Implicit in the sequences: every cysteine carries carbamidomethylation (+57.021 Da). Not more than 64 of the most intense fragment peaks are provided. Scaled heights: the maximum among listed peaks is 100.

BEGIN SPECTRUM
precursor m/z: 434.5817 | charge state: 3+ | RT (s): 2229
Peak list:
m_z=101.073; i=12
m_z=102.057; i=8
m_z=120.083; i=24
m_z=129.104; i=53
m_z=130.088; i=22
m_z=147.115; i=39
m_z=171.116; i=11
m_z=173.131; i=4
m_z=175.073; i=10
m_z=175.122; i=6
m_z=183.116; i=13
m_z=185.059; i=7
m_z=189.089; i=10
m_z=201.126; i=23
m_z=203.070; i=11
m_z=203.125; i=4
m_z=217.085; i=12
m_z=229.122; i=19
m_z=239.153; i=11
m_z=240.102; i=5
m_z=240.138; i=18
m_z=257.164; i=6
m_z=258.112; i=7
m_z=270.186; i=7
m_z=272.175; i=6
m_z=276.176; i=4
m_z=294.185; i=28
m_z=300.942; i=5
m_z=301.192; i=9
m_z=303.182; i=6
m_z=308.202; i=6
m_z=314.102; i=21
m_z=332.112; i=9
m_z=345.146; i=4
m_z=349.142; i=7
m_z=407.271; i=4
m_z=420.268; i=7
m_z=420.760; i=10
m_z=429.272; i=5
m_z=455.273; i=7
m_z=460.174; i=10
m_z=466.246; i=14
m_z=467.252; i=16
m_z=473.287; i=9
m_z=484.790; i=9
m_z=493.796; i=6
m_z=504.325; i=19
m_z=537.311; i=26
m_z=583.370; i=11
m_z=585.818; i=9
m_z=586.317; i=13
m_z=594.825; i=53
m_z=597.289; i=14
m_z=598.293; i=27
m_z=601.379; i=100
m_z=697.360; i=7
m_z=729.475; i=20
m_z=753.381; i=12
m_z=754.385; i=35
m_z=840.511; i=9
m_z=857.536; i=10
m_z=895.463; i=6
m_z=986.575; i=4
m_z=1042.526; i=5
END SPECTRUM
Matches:
  IDSEQKPPLFK (very strong, 99%)
Modifications: none
Formula: C60H96N14O18
Monoisotopic mass: 1300.7027 Da
Error: +15.8 ppm
Matched intensity: 73%
Species: Brochothrix thermosphacta
Residues the ladder does not order: none
Peak labels:
601.379,y(5)
594.825,y(10)²⁺
129.104,y(1)-H2O
147.115,y(1)
294.185,y(2)
537.311,y(9)²⁺
120.083,immonium F
201.126,a(2)
130.088,y(1)-NH3
314.102,internal-DSE-H2O
729.475,y(6)
229.122,b(2)
504.325,y(4)
586.317,y(10)-NH3²⁺
217.085,internal-SE
101.073,immonium Q
203.070,internal-DS
857.536,y(7)
189.089,internal-SE-CO
460.174,internal-DSEQ
175.073,internal-DS-CO
420.760,y(7)-NH3²⁺
840.511,y(7)-NH3
484.790,y(8)-H2O²⁺
585.818,y(10)-H2O²⁺
332.112,internal-DSE
301.192,y(5)²⁺
102.057,immonium E
455.273,internal-PPLF
258.112,internal-EQ
185.059,internal-DS-H2O
895.463,b(8)
257.164,internal-QK
308.202,internal-PPL
493.796,y(8)²⁺
240.102,internal-EQ-H2O
429.272,y(7)²⁺
345.146,internal-SEQ
276.176,y(2)-H2O
986.575,y(8)
407.271,y(3)
Looks chimeric with: IGVMYAGR (2+, m/z 433.74): b(2) 171.116, y(1) 175.122, b(3) 270.186, y(3) 303.182, y(4) 466.246, y(5) 597.289, y(7) 753.381

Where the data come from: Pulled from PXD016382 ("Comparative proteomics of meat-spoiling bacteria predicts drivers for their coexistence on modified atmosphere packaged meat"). Sample conditions: material: bacterial cells; medium: meat simulation medium; time: exponential growth phase. Cleaved with trypsin. The instrument was Q Exactive HF-X, and the fragmentation method was HCD.